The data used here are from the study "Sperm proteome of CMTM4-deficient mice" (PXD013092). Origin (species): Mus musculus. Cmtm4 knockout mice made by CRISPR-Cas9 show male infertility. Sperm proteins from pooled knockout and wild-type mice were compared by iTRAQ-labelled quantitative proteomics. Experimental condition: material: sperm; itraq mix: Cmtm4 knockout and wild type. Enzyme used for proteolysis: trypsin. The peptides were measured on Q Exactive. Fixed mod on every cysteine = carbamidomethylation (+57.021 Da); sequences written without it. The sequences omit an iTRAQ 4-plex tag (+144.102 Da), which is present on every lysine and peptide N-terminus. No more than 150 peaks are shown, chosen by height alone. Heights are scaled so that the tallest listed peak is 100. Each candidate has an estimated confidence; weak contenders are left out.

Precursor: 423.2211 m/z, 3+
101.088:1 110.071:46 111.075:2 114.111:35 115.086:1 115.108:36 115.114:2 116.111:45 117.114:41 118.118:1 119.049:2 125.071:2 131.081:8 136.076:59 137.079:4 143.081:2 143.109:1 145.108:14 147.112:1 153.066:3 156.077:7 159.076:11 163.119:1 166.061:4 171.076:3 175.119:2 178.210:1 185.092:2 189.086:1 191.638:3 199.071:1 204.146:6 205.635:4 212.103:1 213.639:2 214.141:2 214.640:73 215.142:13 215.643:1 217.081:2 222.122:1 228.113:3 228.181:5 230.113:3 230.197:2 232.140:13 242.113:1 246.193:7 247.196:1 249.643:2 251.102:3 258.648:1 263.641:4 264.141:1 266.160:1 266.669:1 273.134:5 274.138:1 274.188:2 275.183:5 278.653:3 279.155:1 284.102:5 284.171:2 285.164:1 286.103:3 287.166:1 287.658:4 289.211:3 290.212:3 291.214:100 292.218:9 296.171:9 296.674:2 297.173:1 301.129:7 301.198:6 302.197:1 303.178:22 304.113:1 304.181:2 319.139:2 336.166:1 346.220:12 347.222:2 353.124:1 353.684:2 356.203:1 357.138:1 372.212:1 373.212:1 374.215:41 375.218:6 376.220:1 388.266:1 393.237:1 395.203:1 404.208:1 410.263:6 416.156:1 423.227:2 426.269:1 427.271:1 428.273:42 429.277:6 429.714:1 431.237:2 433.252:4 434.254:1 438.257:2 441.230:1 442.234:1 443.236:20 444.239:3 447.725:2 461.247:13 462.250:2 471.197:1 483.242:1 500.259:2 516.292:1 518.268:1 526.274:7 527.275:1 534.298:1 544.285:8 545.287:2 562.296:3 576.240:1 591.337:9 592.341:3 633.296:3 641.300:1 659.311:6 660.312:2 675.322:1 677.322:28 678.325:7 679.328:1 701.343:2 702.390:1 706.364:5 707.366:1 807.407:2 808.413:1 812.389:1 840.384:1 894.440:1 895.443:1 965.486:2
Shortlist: {"SAASTDYHK": "very high, 99%"}
Modified residues: only the fixed ones
Chemical formula: C49[13C]6H86N14[15N]2O18
Monoisotopic mass: 1266.6448 Da
Precursor mass error: -2.6 ppm
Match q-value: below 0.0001
Protein: Pyruvate dehydrogenase E1 component subunit alpha, testis-specific form, mitochondrial (Pdha2, P35487)
Residues: 237-245
Organism: Mus musculus
Measured neutral mass: 1266.641 Da
Order not shown by the fragments: none
Marked peaks:
291.214: y1 +K
428.273: y2 +H
214.640: y2 2+
591.337: y3 +Y
296.171: y3 2+
706.364: y4 +D
353.684: y4 2+
807.407: y5 +T
404.208: y5 2+
894.440: y6 +S
447.725: y6 2+
965.486: y7 +A
483.242: y7 2+
232.140: b1 +S
303.178: b2 +A
374.215: b3 +A
461.247: b4 +S
562.296: b5 +T
677.322: b6 +D
840.384: b7 +Y
274.188: y1-NH3
410.263: y2-H2O
287.658: y3-NH3 2+
395.203: y5-H2O 2+
285.164: b2-H2O
356.203: b3-H2O
443.236: b4-H2O
544.285: b5-H2O
659.311: b6-H2O
204.146: a1
275.183: a2
346.220: a3
433.252: a4
534.298: a5
812.389: a7
115.086: internal-AA-CO
131.081: internal-AS-CO
143.081: internal-AA
159.076: internal-AS
171.076: internal-ST-H2O
189.086: internal-ST
199.071: internal-TD-H2O
212.103: internal-AAS-H2O
217.081: internal-TD
230.113: internal-AAS
273.134: internal-YH-CO
286.103: internal-STD-H2O
301.129: internal-YH
304.113: internal-STD
416.156: internal-DYH
110.071: imm. H
136.076: imm. Y
145.108: whole tag
114.111: reporter ion
115.108: reporter ion
115.114: reporter ion
116.111: reporter ion
117.114: reporter ion
111.075: imm. H isotope
118.118: reporter ion isotope
137.079: imm. Y isotope
215.142: y2 2+ isotope
215.643: y2 2+ 2nd isotope
274.138: internal-YH-CO isotope
292.218: y1 isotope
296.674: y3 2+ isotope
297.173: y3 2+ 2nd isotope
304.181: b2 isotope
347.222: a3 isotope
375.218: b3 isotope
376.220: b3 2nd isotope
429.277: y2 isotope
434.254: a4 isotope
444.239: b4-H2O isotope
462.250: b4 isotope
545.287: b5-H2O isotope
592.341: y3 isotope
660.312: b6-H2O isotope
678.325: b6 isotope
679.328: b6 2nd isotope
707.366: y4 isotope
808.413: y5 isotope
895.443: y6 isotope